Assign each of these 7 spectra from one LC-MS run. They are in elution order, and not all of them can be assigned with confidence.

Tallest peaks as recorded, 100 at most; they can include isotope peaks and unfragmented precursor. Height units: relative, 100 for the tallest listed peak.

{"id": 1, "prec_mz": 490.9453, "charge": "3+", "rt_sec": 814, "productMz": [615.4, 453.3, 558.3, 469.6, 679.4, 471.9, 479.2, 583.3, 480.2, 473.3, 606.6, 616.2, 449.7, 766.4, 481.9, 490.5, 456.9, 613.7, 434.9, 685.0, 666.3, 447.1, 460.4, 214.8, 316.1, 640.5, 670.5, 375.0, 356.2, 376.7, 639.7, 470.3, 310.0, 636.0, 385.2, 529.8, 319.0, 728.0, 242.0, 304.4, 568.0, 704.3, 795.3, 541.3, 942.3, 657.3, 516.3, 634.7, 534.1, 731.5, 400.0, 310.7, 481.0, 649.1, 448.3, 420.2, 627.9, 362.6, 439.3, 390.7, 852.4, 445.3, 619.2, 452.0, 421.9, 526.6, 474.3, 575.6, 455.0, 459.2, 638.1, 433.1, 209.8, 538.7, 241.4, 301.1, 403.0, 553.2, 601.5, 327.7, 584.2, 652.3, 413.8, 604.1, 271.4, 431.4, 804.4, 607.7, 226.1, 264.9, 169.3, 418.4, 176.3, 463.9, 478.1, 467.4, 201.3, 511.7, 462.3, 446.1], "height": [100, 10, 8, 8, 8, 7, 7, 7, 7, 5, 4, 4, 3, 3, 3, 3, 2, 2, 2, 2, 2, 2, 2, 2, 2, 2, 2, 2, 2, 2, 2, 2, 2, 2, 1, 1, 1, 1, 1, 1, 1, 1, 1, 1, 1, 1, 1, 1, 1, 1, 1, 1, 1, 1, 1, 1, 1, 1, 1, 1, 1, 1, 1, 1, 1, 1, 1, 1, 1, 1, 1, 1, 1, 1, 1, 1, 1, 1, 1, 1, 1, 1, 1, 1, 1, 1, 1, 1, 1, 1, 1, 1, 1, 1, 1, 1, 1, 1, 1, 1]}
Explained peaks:
558.3 → y10²⁺
615.4 → y11²⁺
679.4 → y12²⁺
453.3 → y12³⁺
Peptide candidates: {"IKNGVVRPGDM(ox)IR": "confident"}

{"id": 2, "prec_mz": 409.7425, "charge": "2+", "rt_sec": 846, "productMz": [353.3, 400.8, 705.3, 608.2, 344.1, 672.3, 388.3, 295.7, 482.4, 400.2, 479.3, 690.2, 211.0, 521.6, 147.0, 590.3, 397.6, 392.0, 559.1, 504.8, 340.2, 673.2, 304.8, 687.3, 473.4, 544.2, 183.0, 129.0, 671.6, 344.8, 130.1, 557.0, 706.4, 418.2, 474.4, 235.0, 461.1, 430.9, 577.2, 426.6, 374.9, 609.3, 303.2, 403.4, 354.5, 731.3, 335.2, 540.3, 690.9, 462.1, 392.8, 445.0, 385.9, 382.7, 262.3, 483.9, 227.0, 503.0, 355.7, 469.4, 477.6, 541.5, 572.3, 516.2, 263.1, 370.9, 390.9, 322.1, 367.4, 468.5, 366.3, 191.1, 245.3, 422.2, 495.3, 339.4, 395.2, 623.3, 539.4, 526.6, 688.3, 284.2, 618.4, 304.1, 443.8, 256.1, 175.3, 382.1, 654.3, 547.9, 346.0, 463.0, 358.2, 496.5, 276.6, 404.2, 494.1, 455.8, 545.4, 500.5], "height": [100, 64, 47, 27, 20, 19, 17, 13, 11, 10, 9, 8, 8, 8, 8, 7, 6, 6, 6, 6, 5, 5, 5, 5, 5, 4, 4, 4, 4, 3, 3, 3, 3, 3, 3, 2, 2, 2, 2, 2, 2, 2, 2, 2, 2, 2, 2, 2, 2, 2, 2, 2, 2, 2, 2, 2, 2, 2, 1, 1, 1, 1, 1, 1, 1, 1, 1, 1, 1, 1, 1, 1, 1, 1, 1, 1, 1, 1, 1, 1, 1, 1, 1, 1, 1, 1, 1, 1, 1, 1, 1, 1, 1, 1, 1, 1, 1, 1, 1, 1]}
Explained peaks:
147.0 → y1
479.3 → y4
608.2 → y5
705.3 → y6
353.3 → y6²⁺
211.0 → b2
340.2 → b3
544.2 → b5
672.3 → b6
129.0 → y1-H2O
590.3 → y5-H2O
295.7 → y5-H2O²⁺
687.3 → y6-H2O
344.1 → y6-H2O²⁺
183.0 → a2
400.8 → precursor-H2O²⁺
609.3 → y5+i
673.2 → b6+i
688.3 → y6-H2O+i
706.4 → y6+i
Peptide candidates: {"LPEGFKK": "fairly confident"}

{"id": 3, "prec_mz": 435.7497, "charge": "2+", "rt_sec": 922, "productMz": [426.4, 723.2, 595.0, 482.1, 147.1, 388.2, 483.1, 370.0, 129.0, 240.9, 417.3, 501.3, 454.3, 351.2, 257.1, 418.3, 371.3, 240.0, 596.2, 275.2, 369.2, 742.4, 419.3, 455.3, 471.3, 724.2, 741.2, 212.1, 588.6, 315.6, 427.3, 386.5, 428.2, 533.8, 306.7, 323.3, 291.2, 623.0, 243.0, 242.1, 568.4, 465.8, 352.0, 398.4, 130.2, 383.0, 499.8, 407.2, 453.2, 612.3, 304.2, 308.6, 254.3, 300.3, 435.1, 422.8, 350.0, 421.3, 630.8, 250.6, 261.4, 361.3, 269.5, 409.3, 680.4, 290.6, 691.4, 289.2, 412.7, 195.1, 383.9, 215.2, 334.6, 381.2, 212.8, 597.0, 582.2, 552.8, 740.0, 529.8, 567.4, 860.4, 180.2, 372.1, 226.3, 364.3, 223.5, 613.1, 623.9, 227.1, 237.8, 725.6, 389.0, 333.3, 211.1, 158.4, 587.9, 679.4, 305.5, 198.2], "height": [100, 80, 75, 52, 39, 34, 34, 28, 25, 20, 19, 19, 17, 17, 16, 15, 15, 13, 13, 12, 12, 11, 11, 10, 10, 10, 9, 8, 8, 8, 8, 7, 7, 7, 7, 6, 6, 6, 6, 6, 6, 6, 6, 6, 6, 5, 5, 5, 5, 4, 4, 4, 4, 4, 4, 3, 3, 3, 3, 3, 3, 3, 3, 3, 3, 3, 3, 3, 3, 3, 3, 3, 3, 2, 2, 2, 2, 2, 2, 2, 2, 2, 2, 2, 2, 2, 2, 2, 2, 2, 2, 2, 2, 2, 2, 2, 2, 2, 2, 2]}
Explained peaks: -
Peptide candidates: no confident match

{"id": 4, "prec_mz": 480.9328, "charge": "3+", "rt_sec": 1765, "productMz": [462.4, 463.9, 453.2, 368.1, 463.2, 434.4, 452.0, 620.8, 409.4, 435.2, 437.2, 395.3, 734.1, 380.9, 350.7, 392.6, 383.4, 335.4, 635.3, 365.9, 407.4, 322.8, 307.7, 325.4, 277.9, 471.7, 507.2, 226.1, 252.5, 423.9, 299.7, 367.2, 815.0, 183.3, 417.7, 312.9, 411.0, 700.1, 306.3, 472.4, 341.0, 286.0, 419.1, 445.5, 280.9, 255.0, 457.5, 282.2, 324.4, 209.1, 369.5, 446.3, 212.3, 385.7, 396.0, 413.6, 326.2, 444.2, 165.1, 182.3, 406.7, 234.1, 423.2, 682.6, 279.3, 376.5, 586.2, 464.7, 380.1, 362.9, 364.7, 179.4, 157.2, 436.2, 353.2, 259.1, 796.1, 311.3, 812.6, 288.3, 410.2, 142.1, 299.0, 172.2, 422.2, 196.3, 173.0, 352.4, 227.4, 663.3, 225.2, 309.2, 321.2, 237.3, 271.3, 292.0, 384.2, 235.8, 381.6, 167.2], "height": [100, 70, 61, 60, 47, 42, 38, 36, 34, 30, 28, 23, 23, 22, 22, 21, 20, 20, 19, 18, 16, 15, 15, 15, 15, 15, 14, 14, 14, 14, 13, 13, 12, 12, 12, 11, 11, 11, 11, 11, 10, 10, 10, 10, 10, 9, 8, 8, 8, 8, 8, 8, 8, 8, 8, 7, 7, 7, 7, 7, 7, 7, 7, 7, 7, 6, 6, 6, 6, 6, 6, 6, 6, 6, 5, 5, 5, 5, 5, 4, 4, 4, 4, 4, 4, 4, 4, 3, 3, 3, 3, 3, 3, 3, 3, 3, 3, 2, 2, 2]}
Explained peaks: -
Peptide candidates: none found

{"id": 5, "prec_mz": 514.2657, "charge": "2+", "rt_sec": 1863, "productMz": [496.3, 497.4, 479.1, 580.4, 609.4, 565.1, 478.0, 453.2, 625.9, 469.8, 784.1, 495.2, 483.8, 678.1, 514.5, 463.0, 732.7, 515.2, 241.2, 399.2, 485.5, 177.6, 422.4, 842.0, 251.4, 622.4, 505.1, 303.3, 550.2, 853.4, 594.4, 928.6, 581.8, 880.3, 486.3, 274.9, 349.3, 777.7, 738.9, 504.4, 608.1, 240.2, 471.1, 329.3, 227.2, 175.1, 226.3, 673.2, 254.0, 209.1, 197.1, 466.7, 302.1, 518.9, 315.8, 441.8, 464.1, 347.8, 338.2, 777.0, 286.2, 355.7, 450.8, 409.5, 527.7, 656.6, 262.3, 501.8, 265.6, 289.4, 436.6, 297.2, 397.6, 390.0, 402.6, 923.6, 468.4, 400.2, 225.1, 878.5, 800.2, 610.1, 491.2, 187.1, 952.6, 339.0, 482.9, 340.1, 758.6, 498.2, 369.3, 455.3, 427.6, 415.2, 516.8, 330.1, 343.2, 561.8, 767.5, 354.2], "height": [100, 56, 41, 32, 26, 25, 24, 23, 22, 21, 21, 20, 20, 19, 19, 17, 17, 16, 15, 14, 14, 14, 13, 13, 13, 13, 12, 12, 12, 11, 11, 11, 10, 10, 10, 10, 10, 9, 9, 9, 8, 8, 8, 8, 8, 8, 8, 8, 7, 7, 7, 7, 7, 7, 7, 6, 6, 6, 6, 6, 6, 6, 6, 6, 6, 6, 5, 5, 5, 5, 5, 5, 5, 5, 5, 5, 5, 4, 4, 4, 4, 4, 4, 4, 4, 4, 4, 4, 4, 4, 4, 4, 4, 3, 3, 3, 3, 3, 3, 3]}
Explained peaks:
175.1 → y1
678.1 → y5
479.1 → b4
853.4 → b7
608.1 → b5-H2O
505.1 → precursor-H2O²⁺
Peptide candidates: {"SYVEFLNR": "leaning"}

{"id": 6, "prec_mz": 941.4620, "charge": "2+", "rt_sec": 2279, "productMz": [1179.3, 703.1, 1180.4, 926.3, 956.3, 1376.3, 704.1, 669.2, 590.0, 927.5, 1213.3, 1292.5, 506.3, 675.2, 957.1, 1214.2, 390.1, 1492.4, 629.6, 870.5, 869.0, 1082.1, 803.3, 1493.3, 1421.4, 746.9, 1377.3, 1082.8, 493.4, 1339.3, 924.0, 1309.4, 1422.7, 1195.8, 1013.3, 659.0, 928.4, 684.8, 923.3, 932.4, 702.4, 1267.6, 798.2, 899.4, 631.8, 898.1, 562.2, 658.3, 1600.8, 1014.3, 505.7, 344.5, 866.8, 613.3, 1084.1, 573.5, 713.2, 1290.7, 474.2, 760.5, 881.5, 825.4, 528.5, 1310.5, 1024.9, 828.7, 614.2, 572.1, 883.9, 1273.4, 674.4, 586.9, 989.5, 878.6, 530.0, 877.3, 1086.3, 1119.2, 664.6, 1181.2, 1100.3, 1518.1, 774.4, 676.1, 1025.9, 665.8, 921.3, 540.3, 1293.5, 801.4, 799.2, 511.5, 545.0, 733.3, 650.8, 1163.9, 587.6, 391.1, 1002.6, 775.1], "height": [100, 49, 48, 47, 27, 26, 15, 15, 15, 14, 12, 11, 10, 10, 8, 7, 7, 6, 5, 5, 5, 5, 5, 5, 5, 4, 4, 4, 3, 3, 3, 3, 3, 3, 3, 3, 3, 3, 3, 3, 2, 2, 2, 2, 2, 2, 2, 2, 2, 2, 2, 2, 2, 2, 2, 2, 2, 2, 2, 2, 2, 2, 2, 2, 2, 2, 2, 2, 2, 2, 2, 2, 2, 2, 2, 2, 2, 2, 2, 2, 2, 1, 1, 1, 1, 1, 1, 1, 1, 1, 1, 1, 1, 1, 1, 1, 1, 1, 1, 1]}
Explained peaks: -
Peptide candidates: not identified

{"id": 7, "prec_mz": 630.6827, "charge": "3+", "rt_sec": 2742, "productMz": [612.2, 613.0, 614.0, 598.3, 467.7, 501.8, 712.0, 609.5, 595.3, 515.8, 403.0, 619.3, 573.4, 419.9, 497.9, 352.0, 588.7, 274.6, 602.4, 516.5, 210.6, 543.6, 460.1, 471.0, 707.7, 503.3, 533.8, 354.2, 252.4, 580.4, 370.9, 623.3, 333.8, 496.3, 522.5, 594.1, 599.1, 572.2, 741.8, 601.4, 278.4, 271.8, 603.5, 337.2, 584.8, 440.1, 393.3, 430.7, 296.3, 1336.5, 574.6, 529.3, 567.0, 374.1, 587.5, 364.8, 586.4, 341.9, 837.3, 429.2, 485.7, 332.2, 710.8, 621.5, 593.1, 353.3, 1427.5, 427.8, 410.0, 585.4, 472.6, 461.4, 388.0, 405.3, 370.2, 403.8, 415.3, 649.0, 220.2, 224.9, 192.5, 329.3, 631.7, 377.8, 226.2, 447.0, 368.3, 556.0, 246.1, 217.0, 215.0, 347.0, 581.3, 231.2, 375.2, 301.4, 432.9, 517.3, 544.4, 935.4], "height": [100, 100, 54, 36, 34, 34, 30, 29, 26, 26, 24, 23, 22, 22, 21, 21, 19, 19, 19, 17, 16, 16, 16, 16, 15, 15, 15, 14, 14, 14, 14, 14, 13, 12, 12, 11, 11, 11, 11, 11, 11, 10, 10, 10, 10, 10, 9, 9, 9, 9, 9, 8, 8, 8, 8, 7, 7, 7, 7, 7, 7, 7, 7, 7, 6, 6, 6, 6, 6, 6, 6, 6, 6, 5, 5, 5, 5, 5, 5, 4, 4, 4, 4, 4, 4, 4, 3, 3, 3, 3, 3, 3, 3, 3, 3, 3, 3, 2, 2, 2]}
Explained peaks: -
Peptide candidates: no confident match

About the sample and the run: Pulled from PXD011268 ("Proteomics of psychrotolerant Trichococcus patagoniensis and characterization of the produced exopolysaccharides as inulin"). Material from Trichococcus patagoniensis was analysed. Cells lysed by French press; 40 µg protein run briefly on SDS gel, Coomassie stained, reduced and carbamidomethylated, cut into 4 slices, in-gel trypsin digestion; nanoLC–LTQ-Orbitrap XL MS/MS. The sample: strain: DSM 18806T; material: cells; treatment: growth at 30 °C; extract: French press lysate, in-gel tryptic digest; fraction: gel slice a. The digestion used trypsin. Fragmentation was carried out by CID. Fragment masses are of low resolution, good to about 0.5 m/z.